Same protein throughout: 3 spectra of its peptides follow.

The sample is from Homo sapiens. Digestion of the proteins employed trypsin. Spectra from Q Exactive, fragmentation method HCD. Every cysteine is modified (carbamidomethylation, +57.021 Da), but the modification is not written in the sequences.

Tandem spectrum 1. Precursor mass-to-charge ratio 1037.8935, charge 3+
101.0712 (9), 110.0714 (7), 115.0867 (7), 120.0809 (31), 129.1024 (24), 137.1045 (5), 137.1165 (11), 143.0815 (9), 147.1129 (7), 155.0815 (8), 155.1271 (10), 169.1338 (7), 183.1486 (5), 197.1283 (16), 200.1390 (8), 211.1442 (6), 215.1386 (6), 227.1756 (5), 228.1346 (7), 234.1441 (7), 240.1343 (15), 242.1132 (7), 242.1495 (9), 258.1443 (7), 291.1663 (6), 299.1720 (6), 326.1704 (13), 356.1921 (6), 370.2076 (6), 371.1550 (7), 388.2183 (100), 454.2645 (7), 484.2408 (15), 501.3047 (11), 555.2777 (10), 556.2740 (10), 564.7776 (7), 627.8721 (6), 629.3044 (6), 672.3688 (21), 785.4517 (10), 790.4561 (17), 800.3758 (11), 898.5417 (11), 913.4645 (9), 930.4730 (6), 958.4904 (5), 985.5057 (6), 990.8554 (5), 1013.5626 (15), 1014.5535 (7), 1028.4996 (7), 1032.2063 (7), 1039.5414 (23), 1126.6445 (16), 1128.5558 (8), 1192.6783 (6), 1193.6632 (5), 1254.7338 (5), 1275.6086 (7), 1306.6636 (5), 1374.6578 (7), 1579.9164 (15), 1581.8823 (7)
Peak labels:
147.1129 y1 +K
234.1441 y2 +S
291.1663 y3 +G
388.2183 y4 +P
501.3047 y5 +L
672.3688 y7 +GN
785.4517 y8 +L
898.5417 y9 +L
1013.5626 y10 +D
1126.6445 y11 +L
1254.7338 y12 +K
627.8721 y12²⁺
1579.9164 y15 +PVE
790.4561 y15²⁺
143.0815 b2 +AA
242.1495 b3 +V
299.1720 b4 +G
800.3758 b8
913.4645 b9 +I
1128.5558 b11 +NT
564.7776 b11²⁺
1275.6086 b12 +F
129.1024 y1-H2O
370.2076 y4-H2O
556.2740 b11-NH3²⁺
629.3044 b12-H2O²⁺
115.0867 a2
1032.2063 precursor-NH3³⁺
155.0815 int PG
169.1338 int PV-CO
183.1486 int LP-CO
197.1283 int PV
200.1390 int IN-CO
211.1442 int LP
227.1756 int LL
228.1346 int IN
240.1343 int EK-H2O
242.1132 int PGS
258.1443 int EK
326.1704 int PVE
454.2645 int PVEK
120.0809 Imm-F
Assignment: AAVGEEKDINTFVGTPVEKLDLLGNLPGSK, very strong

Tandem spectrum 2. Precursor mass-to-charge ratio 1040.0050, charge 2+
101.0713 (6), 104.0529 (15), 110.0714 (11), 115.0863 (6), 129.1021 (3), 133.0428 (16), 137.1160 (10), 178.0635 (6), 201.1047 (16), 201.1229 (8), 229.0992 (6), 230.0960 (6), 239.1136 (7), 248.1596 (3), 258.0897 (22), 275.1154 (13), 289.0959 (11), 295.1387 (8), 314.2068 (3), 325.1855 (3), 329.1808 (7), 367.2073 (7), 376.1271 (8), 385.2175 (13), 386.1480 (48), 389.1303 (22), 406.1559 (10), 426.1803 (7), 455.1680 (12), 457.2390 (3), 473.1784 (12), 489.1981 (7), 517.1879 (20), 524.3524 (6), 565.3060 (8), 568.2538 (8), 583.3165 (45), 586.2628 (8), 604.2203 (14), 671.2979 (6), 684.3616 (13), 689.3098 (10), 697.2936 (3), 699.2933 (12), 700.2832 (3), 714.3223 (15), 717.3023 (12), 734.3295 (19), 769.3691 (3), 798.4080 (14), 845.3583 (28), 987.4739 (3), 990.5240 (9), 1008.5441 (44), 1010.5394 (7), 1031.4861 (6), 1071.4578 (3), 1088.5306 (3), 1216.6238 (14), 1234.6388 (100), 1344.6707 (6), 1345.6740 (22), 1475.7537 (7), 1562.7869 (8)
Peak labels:
248.1596 y2 +TK
385.2175 y3 +H
583.3165 y5 +PT
684.3616 y6 +T
798.4080 y7 +N
1008.5441 y9 +PI
1234.6388 y11 +PE
229.0992 b2 +MP
389.1303 b3 +C
517.1879 b4 +Q
604.2203 b5 +S
717.3023 b6 +L
845.3583 b7 +Q
1071.4578 b9 +PE
129.1021 y1-H2O
367.2073 y3-H2O
565.3060 y5-H2O
990.5240 y9-H2O
1216.6238 y11-H2O
1345.6740 y12-NH3
699.2933 b6-H2O
700.2832 b6-NH3
201.1047 a2
689.3098 a6
1031.4861 precursor-NH3²⁺
201.1229 int SL
230.0960 int PC-CO
239.1136 int TH
258.0897 int PC
289.0959 int CQ
325.1855 int PIN
329.1808 int QSL
376.1271 int CQS
386.1480 int PCQ
457.2390 int QSLQ
473.1784 int PCQS
586.2628 int PCQSL
714.3223 int PCQSLQ
101.0713 Imm-Q
104.0529 Imm-M
110.0714 Imm-H
133.0428 Imm-C(cam)
Assignment: MPCQSLQPEPINTPTHTK, very strong

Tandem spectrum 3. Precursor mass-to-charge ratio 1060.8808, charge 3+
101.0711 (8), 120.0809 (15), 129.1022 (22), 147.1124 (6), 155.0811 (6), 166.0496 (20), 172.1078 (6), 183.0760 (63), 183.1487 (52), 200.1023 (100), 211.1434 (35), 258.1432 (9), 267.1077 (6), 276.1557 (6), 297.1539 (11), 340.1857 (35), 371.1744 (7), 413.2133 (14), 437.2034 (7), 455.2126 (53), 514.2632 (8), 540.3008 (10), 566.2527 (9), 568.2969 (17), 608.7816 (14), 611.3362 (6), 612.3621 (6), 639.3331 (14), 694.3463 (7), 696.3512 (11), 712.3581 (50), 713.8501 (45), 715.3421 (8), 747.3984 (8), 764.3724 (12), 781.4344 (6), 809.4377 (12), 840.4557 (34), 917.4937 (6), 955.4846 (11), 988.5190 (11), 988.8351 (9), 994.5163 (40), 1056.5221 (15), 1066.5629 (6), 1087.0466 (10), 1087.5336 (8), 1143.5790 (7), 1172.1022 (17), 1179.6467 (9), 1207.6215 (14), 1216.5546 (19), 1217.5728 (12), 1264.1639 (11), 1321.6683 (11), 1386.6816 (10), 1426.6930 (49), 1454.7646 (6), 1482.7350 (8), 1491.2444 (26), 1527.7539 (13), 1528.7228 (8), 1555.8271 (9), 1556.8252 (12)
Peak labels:
147.1124 y1 +K
276.1557 y2 +E
413.2133 y3 +H
514.2632 y4 +T
712.3581 y6 +PT
840.4557 y7 +K
955.4846 y8 +D
1056.5221 y9 +T
1216.5546 y10 +C
608.7816 y10²⁺
1426.6930 y12 +PI
713.8501 y12²⁺
1527.7539 y13 +T
764.3724 y13²⁺
1087.0466 y18²⁺
1143.5790 y19²⁺ +L
1172.1022 y20²⁺ +G
1207.6215 y21²⁺ +A
1264.1639 y22²⁺ +L
1321.6683 y23²⁺ +D
1491.2444 y26²⁺ +PLE
994.5163 y26³⁺
200.1023 b2 +AQ
297.1539 b3 +P
129.1022 y1-H2O
258.1432 y2-H2O
694.3463 y6-H2O
1482.7350 y26-NH3²⁺
183.0760 b2-NH3
917.4937 b17-H2O²⁺
172.1078 a2
183.1487 int PL-CO
211.1434 int PL
267.1077 int HE
340.1857 int PLE
371.1744 int PIC
455.2126 int PLED
566.2527 int PTTHE
568.2969 int PLEDL
639.3331 int PLEDLA
715.3421 int PICTDK
101.0711 Imm-Q
120.0809 Imm-F
Assignment: AQPLEDLAGLKELFQTPICTDKPTTHEK, very strong

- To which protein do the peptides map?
  Proliferation marker protein Ki-67 (MKI67, P46013).